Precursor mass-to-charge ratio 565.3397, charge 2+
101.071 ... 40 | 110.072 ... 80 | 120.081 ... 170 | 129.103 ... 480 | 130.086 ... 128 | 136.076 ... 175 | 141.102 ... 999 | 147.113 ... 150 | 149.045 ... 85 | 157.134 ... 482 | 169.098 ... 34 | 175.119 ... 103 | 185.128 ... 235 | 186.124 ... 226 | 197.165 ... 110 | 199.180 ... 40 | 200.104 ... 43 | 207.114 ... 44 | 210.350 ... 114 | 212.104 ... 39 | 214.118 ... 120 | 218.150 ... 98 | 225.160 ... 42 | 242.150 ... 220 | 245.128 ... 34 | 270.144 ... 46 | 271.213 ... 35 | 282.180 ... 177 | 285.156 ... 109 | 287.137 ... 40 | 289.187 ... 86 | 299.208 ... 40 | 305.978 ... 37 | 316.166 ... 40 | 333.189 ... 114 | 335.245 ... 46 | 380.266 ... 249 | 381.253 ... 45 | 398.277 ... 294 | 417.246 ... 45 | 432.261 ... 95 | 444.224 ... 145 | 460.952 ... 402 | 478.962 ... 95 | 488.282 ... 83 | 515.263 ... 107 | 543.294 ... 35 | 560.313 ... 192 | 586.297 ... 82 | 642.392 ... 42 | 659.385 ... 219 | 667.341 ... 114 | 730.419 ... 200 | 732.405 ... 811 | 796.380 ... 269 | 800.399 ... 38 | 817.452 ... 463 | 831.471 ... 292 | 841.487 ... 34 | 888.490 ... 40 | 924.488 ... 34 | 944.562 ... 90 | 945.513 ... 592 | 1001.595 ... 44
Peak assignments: 147.113 y1; 218.150 y2; 289.187 y3; 417.246 y4; 488.282 y5; 732.405 y7; 831.471 y8; 944.562 y9; 299.208 b2; 398.277 b3; 642.392 b5; 841.487 b7; 129.103 y1-H2O; 130.086 y1-NH3; 282.180 b2-NH3; 380.266 b3-H2O; 381.253 b3-NH3; 271.213 a2; 316.166 int PFA; 444.224 int PFAQ; 515.263 int PFAQA; 586.297 int PFAQAA; 101.071 imm Q; 120.081 imm F
Proposed sequence: K[Carbamidomethyl]LVPFAQAAK (confidence 65%); [Carbamidomethyl]-KLVPFAQAAK (confidence 25%)
Protein match: Aminotransferase (aspB, Q18BK6)

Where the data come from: Taxon: Clostridioides difficile 630. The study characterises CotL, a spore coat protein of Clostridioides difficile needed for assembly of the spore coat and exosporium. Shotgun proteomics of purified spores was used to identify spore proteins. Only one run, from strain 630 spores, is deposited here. Recorded for this sample: strain: 630; material: spores; extract: total spore proteins, urea 8 M. Protein cleavage by trypsin. Setup: Q Exactive HF, HCD.